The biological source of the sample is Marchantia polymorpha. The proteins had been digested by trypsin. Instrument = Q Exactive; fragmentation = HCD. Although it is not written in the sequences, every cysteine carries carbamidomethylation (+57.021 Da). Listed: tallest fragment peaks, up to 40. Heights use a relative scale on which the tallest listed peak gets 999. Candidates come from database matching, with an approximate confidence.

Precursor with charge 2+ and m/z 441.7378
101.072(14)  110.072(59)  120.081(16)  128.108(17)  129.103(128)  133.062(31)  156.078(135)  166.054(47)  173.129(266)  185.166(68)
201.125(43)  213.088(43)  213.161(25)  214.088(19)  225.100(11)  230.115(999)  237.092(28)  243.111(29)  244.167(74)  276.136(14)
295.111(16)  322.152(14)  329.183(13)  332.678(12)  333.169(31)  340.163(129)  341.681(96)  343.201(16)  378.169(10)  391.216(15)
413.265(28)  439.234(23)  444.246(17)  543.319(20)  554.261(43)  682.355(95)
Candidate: QTITTYR
Estimated probability: 60%
Labelled peaks:
- y3, 439.23
- b2, 230.12
- b3, 343.20
- b4, 444.25
- b2-NH3, 213.09
- a1, 101.07